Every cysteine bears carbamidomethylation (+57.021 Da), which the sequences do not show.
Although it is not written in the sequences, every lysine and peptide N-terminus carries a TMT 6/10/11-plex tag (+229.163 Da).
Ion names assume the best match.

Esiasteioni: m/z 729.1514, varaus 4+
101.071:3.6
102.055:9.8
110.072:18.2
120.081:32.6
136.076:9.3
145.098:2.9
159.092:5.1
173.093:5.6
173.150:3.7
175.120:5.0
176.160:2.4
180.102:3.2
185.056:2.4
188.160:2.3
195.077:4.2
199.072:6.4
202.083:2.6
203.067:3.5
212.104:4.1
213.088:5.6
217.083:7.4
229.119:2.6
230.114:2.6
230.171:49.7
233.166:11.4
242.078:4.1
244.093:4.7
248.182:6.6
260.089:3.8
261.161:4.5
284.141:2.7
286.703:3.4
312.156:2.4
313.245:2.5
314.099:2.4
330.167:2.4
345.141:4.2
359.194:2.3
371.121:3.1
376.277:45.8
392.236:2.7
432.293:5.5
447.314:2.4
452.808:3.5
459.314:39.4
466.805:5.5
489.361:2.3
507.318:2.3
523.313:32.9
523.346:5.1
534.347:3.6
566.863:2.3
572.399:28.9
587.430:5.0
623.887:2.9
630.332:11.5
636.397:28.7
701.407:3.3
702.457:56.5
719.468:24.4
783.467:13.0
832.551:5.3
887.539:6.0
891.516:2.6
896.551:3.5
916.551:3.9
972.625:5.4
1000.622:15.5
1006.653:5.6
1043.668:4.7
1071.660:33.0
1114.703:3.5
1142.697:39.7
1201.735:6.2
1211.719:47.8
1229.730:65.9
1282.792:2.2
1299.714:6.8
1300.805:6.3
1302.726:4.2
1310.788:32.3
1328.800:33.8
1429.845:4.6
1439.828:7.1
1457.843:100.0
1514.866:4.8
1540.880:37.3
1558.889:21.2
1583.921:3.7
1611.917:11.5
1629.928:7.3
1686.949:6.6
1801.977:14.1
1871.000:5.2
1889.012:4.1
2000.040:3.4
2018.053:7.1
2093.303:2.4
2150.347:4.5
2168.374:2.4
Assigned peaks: 101.071 (imm(Q)) | 102.055 (imm(E)) | 120.081 (imm(F)) | 145.098 (TA-CO internal) | 173.093 (TA internal) | 185.056 (DS-H2O internal) | 199.072 (SE-H2O internal) | 203.067 (DS internal) | 212.104 (AAS-H2O internal) | 217.083 (SE internal) | 229.119 (VE internal) | 230.114 (AAS internal) | 230.171 (intact tag) | 233.166 (LF-CO internal) | 242.078 (GDS-H2O internal) | 244.093 (AGD internal) | 260.089 (GDS internal) | 261.161 (LF internal) | 312.156 (VET-H2O internal) | 330.167 (VET internal) | 345.141 (TAGD internal) | 376.277 (y1) | 392.236 (y4^2+) | 459.314 (y2-CH4SO) | 523.313 (y2) | 572.399 (y3-CH4SO) | 587.430 (b1) | 636.397 (y3) | 702.457 (b2) | 719.468 (y4-CH4SO) | 783.467 (y4) | 832.551 (y5-CH4SO) | 887.539 (b4) | 896.551 (y5) | 972.625 (a5) | 1000.622 (b5) | 1043.668 (a6) | 1071.660 (b6) | 1114.703 (a7) | 1142.697 (b7) | 1201.735 (a8) | 1211.719 (b8-H2O) | 1229.730 (b8) | 1300.805 (a9) | 1310.788 (b9-H2O) | 1328.800 (b9) | 1429.845 (a10) | 1439.828 (b10-H2O) | 1457.843 (b10) | 1540.880 (b11-H2O) | 1558.889 (b11) | 1611.917 (b12-H2O) | 1629.928 (b12) | 1686.949 (b13) | 1801.977 (b14) | 1871.000 (b15-H2O) | 1889.012 (b15) | 2000.040 (b16-H2O) | 2018.053 (b16)
Candidate peptides:
1. KN[Deamidated]GQLAASVETAGDSELFLM[Oxidation]K - 99%
Mods: deamidation on N2 and oxidation on M20; Backbone bonds with an ion: 19 of 20; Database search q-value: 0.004; Source protein: Fascin (FSCN1, Q16658); Neutral mass: 2912.576 Da; Residues whose order the peaks leave open: G3-Q4

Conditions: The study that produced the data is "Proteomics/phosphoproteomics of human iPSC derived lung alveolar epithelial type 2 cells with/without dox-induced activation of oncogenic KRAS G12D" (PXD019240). In terms of species, the sample is from Homo sapiens. Conditions of this sample: strain: iPSC line with NKX2-1 GFP and SFTPC tdTomato reporters; material: iPSC-derived alveolar epithelial type 2 cells; genotype: doxycycline-inducible KRAS G12D in AAVS1; extract: whole proteome; tmt mix: doxycycline vs vehicle. Digestion of the proteins employed trypsin. The mass spectrometer used for acquisition was Q Exactive HF-X. Fragment peaks have been charge-reduced to 1+ wherever their charge could be determined.